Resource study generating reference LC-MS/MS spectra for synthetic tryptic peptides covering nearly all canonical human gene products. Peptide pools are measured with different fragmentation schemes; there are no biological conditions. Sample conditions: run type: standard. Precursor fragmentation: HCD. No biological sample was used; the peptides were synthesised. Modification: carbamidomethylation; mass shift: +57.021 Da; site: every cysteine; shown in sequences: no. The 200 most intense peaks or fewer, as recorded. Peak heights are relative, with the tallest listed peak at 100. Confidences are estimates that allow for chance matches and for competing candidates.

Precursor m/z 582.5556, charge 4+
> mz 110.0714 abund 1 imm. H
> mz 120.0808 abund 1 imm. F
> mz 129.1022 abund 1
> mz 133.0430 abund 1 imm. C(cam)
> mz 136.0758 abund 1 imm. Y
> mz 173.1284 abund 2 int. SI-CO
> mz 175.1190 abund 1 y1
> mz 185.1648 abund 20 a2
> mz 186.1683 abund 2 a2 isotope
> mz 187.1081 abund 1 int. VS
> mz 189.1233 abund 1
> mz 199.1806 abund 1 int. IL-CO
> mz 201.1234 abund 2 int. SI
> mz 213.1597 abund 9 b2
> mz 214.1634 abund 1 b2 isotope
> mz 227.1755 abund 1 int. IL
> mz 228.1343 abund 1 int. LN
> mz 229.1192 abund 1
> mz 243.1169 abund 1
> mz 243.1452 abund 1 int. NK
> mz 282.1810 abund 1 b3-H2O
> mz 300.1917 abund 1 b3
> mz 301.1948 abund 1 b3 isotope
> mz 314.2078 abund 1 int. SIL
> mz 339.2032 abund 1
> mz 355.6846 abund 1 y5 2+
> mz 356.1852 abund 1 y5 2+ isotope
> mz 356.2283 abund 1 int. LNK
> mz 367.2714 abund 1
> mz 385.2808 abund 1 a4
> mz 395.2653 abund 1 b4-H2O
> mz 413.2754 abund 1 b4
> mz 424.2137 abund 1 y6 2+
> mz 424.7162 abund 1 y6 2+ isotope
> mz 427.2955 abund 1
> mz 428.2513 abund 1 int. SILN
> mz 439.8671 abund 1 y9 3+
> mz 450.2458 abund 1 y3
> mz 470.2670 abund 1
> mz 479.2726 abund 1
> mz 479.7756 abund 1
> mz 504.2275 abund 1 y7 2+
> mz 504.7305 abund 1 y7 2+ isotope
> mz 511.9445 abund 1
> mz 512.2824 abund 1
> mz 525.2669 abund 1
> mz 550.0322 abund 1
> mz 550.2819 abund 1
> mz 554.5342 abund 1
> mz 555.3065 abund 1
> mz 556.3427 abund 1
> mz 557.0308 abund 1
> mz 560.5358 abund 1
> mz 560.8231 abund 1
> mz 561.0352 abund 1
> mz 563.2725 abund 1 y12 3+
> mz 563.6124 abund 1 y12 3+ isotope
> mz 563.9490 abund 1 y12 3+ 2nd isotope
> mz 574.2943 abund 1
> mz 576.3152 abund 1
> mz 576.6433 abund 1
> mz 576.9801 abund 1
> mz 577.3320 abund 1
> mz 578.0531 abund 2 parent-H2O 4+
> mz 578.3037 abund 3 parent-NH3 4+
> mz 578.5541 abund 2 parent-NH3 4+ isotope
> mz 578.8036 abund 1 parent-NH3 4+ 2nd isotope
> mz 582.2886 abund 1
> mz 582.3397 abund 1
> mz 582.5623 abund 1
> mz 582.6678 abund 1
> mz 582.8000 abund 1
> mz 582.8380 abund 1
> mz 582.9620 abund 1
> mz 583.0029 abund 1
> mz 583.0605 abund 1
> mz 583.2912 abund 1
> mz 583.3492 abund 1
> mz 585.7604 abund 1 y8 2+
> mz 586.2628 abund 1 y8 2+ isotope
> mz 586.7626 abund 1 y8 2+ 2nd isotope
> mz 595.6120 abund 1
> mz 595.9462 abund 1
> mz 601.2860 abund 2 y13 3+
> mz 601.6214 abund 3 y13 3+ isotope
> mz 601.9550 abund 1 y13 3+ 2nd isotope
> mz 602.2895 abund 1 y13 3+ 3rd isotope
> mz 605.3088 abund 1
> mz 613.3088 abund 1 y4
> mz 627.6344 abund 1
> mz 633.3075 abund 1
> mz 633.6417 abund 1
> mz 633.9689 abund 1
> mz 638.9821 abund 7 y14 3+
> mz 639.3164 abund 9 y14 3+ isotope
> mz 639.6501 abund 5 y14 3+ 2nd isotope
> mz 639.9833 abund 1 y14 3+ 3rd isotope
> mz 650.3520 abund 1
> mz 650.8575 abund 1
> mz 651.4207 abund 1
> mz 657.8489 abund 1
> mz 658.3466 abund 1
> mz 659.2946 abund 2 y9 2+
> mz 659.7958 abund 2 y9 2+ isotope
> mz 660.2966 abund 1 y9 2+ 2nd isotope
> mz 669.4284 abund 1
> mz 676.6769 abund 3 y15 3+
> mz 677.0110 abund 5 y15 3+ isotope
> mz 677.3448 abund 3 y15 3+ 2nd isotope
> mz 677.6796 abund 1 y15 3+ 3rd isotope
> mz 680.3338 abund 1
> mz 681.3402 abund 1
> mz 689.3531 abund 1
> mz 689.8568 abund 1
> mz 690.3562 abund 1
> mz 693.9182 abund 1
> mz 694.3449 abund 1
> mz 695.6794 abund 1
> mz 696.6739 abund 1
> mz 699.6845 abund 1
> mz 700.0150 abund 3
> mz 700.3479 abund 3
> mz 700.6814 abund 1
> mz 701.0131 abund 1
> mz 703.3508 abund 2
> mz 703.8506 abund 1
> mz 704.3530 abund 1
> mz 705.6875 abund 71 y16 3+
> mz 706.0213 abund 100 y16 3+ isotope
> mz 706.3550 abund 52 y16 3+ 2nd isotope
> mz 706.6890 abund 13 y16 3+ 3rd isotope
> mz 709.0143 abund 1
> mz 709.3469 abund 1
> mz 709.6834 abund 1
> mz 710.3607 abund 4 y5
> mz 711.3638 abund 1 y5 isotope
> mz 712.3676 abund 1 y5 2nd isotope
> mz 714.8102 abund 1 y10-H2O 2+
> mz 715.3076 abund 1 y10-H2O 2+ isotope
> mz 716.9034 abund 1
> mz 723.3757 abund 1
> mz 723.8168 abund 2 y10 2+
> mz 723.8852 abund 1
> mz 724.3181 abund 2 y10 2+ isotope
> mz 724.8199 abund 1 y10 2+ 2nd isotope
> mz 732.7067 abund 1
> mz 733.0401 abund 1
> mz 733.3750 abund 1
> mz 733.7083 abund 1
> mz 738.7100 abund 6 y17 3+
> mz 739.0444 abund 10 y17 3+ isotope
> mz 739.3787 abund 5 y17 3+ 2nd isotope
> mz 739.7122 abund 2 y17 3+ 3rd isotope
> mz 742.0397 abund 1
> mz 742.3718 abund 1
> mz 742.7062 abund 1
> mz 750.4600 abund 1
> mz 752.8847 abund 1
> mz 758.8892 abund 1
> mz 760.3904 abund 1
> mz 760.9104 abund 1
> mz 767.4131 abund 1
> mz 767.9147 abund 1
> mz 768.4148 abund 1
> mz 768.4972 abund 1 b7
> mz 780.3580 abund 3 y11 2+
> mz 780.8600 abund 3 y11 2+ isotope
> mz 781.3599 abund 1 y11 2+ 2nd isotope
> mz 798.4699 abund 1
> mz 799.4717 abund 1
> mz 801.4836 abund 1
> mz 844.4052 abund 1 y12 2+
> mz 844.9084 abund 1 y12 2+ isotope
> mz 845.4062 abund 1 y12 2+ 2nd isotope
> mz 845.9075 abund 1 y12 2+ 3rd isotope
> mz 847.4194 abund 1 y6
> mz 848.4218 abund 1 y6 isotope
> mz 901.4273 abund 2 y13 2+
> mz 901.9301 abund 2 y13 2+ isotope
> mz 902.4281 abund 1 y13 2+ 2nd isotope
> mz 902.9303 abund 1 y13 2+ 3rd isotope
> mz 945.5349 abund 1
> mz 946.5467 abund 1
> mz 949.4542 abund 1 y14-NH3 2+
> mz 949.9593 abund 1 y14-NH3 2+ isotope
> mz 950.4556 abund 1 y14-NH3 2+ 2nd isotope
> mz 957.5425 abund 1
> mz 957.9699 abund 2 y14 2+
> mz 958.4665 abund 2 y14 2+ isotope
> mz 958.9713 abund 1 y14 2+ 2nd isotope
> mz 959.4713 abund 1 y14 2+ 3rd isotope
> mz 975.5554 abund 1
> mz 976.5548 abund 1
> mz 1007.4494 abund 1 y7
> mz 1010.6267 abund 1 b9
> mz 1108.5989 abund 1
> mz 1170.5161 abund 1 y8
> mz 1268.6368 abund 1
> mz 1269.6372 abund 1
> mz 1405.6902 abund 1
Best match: LVSILNKLEFYCHPYFQR
How sure: 0.99
Alternative assignments: none close
Mods: only the fixed ones | Elemental formula: C110H163N27O27S | Observed mass: 2326.193 Da | Stretches of unproven order: F16-Q17